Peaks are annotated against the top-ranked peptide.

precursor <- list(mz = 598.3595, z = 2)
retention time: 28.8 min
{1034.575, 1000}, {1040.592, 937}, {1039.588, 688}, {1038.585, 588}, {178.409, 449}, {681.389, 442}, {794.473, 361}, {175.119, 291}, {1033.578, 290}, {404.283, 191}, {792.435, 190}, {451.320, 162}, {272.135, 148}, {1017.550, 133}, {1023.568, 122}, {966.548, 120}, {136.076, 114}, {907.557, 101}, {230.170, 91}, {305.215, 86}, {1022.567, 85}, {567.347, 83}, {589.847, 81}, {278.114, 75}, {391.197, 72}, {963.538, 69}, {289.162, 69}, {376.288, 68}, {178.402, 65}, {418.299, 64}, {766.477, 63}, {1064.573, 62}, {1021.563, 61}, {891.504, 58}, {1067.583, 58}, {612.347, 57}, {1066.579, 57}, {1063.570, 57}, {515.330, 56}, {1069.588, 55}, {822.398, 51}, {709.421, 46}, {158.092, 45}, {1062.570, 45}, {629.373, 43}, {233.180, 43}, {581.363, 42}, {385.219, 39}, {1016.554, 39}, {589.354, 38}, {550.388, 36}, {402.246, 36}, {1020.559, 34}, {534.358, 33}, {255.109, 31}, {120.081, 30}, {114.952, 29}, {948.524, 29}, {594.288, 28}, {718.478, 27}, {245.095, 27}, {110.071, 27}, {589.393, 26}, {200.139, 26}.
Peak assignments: immonium Y 136.076, y1-NH3+ 158.092, y1+ 175.119, y2-NH3+ 272.135, y2+ 289.162, tag ion 305.215, a1+ 376.288, y3-NH3+ 385.219, int(YNL) 391.197, y3+ 402.246, b1+ 404.283, y4+ 515.330, b2+ 567.347, p-H2O++ 589.354, p-NH3++ 589.847, y5-NH3+ 612.347, y5+ 629.373, b3+ 681.389, a4+ 766.477, y6+ 792.435, b4+ 794.473, b5+ 907.557
Possible identities:
1. [TMTpro]-VYNLINR (0.99)
Monoisotopic mass: 1194.7045 Da
Precursor mass error: -0.1 ppm
Intensity explained: 31%
Bond coverage: 6 of 6
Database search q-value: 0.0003
From protein: TRAF2 and NCK-interacting protein kinase (TNIK, Q9UKE5)
Protein positions: 1079-1085
Organism: Homo sapiens
Measured neutral mass: 1194.704 Da
Residues whose order the peaks leave open: none

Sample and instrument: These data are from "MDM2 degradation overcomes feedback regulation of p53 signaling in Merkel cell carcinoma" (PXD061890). organism=Homo sapiens. Enzyme used for proteolysis: trypsin. These are HCD spectra acquired on Orbitrap Fusion Lumos.